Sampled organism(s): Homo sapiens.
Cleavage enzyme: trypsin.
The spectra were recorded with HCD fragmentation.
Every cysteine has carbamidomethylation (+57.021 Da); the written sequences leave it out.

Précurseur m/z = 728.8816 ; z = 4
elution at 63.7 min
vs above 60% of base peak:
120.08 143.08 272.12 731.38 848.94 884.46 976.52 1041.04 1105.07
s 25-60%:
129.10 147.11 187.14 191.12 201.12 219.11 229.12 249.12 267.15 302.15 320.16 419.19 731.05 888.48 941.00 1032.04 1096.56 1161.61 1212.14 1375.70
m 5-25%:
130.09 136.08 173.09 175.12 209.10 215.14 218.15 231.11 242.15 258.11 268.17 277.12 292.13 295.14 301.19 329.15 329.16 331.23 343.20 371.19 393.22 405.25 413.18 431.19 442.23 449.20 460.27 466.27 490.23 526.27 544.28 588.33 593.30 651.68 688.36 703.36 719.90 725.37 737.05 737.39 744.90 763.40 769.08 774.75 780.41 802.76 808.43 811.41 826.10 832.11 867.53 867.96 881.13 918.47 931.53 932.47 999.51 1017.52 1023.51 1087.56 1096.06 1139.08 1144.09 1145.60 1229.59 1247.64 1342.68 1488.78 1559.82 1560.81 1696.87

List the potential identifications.
(carb)-VEFATLQEALAHALTEKEGKDQELAK, probability 99%

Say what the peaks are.
143.08 b1
1041.04 y19++
272.12 b2
1105.07 y20++
120.08 F immonium
976.52 y18++
848.94 y15++
1096.56 b20-H2O++
187.14 int. TL-CO
941.00 y17++
888.48 y8
201.12 y2-NH3
129.10 y1-H2O
1212.14 y22++
419.19 b3
1161.61 y21++
302.15 int. FAT-H2O
147.11 y1
320.16 int. FAT
1032.04 y19-H2O++
191.12 int. FA-CO
1375.70 y12
249.12 int. EF-CO
219.11 int. FA
808.43 y22+++
1559.82 y14
588.33 y5
218.15 y2
258.11 int. QE
780.41 y14++
331.23 y3
277.12 int. EF
242.15 int. LQ
215.14 int. TL
774.75 y21+++
1096.06 y20-H2O++
1017.52 y9
737.39 b20+++
329.15 int. QEA
703.36 y6
173.09 int. AT
1488.78 y13
688.36 y12++
130.09 y1-NH3
832.11 y23+++
460.27 y4
371.19 int. LQE
343.20 int. TLQ
449.20 int. EFAT
811.41 b15-NH3++
1696.87 y15
744.90 y13++
490.23 b4
881.13 y24+++
999.51 y9-H2O
737.05 y20+++
442.23 int. LQEA
209.10 int. AH
393.22 int. ALAH